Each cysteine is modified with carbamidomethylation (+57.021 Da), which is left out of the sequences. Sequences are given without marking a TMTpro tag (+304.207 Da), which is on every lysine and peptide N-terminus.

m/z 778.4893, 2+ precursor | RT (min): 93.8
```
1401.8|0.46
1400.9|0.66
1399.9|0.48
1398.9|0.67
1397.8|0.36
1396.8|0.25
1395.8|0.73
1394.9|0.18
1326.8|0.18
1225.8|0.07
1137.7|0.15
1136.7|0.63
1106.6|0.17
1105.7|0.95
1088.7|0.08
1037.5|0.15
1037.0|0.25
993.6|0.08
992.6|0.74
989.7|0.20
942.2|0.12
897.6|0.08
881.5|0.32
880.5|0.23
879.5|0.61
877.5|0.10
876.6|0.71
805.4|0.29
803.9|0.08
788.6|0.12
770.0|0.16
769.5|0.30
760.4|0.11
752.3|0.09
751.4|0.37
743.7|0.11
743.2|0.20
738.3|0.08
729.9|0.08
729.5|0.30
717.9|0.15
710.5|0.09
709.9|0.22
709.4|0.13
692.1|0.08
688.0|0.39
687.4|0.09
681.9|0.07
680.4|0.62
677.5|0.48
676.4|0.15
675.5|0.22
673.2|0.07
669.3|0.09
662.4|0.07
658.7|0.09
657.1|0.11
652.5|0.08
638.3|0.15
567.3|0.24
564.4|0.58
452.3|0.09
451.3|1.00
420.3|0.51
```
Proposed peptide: DFIAQLIK, probability 0.99
PTMs: only the fixed ones | Formula: C61[13C]14H124N12[15N]4O18 | Calculated mass: 1554.9631 Da | Backbone bonds with an ion: 7 of 7 | From protein: Putative DNA-binding protein (KY5_5009c, A0A291QET7)
Identified fragments: 451.3 [y1]; 564.4 [y2]; 677.5 [y3]; 805.4 [y4]; 876.6 [y5]; 989.7 [y6]; 1136.7 [y7]; 420.3 [b1]; 567.3 [b2]; 680.4 [b3]; 751.4 [b4]; 879.5 [b5]; 992.6 [b6]; 1105.7 [b7]; 662.4 [b3-18]; 1088.7 [b7-17]; 652.5 [a3]; 769.5 [p-18^2+]; 452.3 [y1 isotope]; 752.3 [b4 isotope]; 877.5 [y5 isotope]; 880.5 [b5 isotope]; 993.6 [b6 isotope]; 1106.6 [b7 isotope]; 1137.7 [y7 isotope]

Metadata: Origin (species): Streptomyces formicae. Conditions of this sample: material: whole-cell biomass; medium: SFM agar; time: 5 days growth. Protease for the digest: trypsin. Fragmentation: CID; instrument: Orbitrap Eclipse. Fragment tolerance: 0.5 m/z.